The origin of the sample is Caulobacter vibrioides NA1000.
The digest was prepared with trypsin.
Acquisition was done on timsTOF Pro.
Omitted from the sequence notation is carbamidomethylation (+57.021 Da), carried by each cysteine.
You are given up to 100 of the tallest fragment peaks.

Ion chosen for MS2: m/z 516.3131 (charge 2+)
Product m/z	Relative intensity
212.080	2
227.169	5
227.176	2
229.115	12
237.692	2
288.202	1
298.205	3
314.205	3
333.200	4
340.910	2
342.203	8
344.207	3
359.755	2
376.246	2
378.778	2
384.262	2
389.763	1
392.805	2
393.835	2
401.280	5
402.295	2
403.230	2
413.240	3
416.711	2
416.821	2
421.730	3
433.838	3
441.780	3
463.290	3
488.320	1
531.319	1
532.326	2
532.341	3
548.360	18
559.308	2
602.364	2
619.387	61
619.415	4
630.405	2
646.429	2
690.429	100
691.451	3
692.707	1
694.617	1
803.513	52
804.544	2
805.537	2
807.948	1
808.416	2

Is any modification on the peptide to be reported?
No.

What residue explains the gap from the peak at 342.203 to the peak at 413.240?
It works out to 71.037, which fits alanine (A) (residue mass 71.037).

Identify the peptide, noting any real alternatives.
DLLAAFLLR [99%]

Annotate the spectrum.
{"y6+": 690.429, "y5+": 619.387, "y7+": 803.513, "y4+": 548.360, "b2+": 229.115, "b3+": 342.203, "y3+": 401.280, "a3+": 314.205, "b4+": 413.240, "y5-NH3+": 602.364, "LL internal": 227.176, "y3-NH3+": 384.262, "y4-NH3+": 531.319, "y2+": 288.202}

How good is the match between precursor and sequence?
That is an error of -5.7 ppm, since the calculated m/z is 516.3160.

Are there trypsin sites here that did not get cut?
There are none.

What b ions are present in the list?
b2, b3 and b4.